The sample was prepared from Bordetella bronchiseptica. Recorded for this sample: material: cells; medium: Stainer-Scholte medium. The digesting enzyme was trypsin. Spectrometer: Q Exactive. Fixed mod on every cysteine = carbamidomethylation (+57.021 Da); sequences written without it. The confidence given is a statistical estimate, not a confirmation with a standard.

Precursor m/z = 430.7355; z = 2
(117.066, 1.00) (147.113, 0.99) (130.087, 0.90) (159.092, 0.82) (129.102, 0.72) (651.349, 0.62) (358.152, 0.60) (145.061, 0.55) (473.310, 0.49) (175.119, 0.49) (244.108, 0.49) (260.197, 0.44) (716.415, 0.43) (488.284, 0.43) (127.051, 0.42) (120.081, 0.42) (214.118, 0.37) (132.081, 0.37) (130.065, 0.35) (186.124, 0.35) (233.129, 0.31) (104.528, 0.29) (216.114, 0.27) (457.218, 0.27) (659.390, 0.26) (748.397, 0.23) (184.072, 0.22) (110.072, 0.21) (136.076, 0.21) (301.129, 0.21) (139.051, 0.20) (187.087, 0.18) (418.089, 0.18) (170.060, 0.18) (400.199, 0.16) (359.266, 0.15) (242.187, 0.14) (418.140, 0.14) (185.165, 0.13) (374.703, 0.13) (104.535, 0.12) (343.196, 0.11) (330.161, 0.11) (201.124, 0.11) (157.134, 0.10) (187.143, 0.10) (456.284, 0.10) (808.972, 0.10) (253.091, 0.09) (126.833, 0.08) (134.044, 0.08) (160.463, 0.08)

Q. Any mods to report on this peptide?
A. No reportable modification.

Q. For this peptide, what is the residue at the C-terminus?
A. K (lysine).

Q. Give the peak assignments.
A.
147.113 y1
260.197 y2
359.266 y3
473.310 y4
659.390 y5
716.415 y6
145.061 b2
129.102 y1-H2O
130.087 y1-NH3
242.187 y2-H2O
456.284 y4-NH3
127.051 b2-H2O
184.072 b3-H2O
117.066 a2
186.124 internal NV-CO
214.118 internal NV
216.114 internal GW-CO
244.108 internal GW
301.129 internal WN
358.152 internal GWN
400.199 internal WNV
457.218 internal GWNV
159.092 imm W

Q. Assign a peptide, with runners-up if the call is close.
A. {"GSGWNVIK": 0.99}